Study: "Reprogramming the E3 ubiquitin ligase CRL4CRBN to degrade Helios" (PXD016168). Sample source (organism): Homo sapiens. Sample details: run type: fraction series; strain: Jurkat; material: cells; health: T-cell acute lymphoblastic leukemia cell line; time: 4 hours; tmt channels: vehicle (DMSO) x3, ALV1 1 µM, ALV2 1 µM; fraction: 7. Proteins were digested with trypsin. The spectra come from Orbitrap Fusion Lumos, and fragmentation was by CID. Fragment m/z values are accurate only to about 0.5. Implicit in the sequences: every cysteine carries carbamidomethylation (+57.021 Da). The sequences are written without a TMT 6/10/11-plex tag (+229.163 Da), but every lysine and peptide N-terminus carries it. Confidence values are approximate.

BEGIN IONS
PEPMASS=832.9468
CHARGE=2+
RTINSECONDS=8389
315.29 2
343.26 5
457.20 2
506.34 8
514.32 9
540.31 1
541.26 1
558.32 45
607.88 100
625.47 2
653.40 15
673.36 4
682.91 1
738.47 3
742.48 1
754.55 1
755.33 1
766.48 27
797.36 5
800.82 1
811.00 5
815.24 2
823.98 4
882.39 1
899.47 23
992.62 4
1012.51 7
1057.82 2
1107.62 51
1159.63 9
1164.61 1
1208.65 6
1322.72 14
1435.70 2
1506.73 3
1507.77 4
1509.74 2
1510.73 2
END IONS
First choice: LYFLPEDTPQGR, probability 99%
Modified residues: only the fixed ones
Molecular formula: C74[13C]4H118N17[15N]O22
Error: +1.1 ppm
Intensity explained: 62%
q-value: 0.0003
Organism: Homo sapiens
Residues the ladder does not order: P5-E6, P9-R12
Assigned peaks:
a1 315.29
b1 343.26
y4 457.20
b2 506.34
y5-H2O 540.31
y5 558.32
b3 653.40
y6 673.36
a4 738.47
b4 766.48
parent-H2O^2 823.98
y8-NH3 882.39
y8 899.47
b6 992.62
y9 1012.51
b7 1107.62
y10 1159.63
b8 1208.65
y11 1322.72